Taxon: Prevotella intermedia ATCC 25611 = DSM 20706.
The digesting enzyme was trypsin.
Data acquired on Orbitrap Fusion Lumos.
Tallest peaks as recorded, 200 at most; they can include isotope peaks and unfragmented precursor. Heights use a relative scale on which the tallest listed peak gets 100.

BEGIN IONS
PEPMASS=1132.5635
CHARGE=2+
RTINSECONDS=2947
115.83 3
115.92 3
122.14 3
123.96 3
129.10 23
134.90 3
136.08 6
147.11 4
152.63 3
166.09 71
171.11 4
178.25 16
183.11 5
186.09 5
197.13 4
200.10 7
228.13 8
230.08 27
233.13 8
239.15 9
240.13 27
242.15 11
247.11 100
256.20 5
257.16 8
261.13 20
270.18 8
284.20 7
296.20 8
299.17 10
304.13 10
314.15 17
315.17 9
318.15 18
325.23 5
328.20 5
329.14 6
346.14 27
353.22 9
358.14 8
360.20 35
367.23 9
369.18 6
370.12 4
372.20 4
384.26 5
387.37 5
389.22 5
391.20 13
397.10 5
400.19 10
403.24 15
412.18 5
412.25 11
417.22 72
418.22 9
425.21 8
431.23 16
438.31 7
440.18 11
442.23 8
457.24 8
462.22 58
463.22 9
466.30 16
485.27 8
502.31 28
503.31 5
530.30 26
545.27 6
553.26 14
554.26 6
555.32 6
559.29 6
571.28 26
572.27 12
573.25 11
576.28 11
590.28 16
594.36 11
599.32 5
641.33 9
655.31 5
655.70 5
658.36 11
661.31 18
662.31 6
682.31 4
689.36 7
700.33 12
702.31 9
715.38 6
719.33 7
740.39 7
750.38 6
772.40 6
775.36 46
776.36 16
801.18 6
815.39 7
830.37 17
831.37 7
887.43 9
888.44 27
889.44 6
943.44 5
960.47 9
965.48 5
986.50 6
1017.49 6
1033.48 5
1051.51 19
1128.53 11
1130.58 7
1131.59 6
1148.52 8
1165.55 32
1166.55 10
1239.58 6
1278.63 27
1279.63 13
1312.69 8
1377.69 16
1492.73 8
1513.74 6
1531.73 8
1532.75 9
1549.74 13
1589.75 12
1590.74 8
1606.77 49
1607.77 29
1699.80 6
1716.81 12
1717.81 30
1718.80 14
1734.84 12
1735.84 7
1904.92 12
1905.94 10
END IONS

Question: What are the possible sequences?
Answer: VM(+15.99)LGIQGGDVLNYINAQKEEG
How sure: almost certain

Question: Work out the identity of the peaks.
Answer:
136.08 → imm(Y)
171.11 → LG internal
183.11 → b2-CH4SO
186.09 → QG internal
200.10 → AQ internal
228.13 → LN internal
233.13 → M(+15.99)L-CO internal
242.15 → IQ internal
247.11 → b2
257.16 → QK internal
261.13 → M(+15.99)L internal
284.20 → LGI internal
296.20 → b3-CH4SO
299.17 → GIQ internal
314.15 → NAQ internal
318.15 → M(+15.99)LG internal
328.20 → AQK internal
329.14 → GGDV internal
353.22 → b4-CH4SO
358.14 → QGGD internal
360.20 → b3
389.22 → a4
391.20 → LNY internal
412.25 → LGIQ internal
417.22 → b4
418.22 → b4 iso1
431.23 → M(+15.99)LGI internal
457.24 → AQKE internal
462.22 → y4
463.22 → y4 iso1
466.30 → b5-CH4SO
502.31 → a5
503.31 → a5 iso1
530.30 → b5
572.27 → y5-H2O
573.25 → y5-NH3
590.28 → y5
594.36 → b6-CH4SO
641.33 → b6-NH3
658.36 → b6
661.31 → y6
662.31 → y6 iso1
689.36 → y12²⁺
715.38 → b7
772.40 → b8
775.36 → y7
776.36 → y7 iso1
887.43 → b9
888.44 → y8
889.44 → y8 iso1
986.50 → b10
1033.48 → y9-H2O
1051.51 → y9
1148.52 → y10-NH3
1165.55 → y10
1166.55 → y10 iso1
1278.63 → y11
1279.63 → y11 iso1
1312.69 → b13-CH4SO
1377.69 → y12
1492.73 → y13
1531.73 → y14-H2O
1549.74 → y14
1589.75 → y15-NH3
1590.74 → y15-NH3 iso1
1606.77 → y15
1607.77 → y15 iso1
1716.81 → y16-H2O
1717.81 → y16-NH3
1718.80 → y16-NH3 iso1
1734.84 → y16
1735.84 → y16 iso1
1904.92 → y18
1905.94 → y18 iso1